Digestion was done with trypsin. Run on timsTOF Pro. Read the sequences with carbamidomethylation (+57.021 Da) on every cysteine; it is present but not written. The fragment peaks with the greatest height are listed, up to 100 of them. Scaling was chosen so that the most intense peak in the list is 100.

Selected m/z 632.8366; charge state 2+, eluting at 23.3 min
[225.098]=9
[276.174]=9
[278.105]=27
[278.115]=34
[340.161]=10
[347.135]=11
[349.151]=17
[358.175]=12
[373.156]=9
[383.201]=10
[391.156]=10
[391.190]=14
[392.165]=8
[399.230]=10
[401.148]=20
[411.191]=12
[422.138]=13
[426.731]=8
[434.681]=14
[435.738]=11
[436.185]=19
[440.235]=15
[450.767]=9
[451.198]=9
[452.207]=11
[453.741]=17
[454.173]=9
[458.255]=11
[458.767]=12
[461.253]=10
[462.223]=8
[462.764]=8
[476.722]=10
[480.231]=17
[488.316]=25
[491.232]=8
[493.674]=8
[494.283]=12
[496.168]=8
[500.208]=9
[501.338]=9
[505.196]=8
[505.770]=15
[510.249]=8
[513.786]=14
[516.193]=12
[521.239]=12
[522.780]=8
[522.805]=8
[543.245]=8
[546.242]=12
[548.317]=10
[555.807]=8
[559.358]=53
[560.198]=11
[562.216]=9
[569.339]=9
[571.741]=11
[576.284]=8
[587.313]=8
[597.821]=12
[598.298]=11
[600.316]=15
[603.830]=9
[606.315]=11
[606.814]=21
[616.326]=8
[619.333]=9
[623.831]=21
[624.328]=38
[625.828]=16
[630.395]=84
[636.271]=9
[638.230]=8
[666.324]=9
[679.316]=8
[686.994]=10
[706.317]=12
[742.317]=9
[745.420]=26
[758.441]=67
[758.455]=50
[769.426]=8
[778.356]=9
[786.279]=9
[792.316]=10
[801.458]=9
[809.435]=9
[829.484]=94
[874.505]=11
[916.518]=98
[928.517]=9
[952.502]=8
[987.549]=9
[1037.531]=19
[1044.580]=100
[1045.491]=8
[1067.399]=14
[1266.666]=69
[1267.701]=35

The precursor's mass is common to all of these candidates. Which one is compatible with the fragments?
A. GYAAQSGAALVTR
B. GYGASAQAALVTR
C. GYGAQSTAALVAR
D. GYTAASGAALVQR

B, GYGASAQAALVTR. How many b and y ions does each candidate match? 6 for A, 14 for B, 7 for C and 3 for D.

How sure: 99%
Explained peaks:
1044.580 y11
916.518 y9
829.484 y8
630.395 y6
559.358 y5
758.455 y7
624.328 prec-NH3^2
278.115 b3
488.316 y4
623.831 prec-H2O^2
436.185 b5
349.151 b4
513.786 y11-H2O^2
358.175 int ASAQ
458.767 y9^2
706.317 b8
494.283 y10^2
987.549 y10